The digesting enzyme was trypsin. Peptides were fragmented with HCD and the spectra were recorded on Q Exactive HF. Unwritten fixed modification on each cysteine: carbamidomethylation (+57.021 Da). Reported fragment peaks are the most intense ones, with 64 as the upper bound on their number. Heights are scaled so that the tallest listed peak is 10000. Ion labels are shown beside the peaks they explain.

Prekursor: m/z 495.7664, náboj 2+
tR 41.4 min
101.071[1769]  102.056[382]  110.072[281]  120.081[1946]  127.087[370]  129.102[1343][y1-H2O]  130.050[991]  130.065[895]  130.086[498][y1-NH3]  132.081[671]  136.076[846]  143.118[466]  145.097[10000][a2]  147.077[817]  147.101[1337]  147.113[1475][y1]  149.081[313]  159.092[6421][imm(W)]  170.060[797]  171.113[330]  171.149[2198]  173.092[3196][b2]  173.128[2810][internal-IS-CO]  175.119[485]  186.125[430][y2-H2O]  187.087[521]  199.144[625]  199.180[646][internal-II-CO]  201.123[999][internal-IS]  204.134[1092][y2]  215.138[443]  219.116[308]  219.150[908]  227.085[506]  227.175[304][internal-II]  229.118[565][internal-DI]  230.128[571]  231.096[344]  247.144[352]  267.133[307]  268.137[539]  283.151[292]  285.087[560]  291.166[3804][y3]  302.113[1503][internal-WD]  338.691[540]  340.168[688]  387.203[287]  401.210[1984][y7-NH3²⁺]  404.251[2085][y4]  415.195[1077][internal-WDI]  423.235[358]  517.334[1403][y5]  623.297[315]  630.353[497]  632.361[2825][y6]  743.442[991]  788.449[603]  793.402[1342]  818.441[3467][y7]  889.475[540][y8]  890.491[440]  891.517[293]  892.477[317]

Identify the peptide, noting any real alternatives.
TAWDIISGK - almost certain

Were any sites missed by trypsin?
None.

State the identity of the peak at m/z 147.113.
It is y1 at m/z 147.113: the last residue (K), charge 1+.

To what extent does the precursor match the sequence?
Computed m/z 495.7664, giving +0.1 ppm error.

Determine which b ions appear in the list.
b2.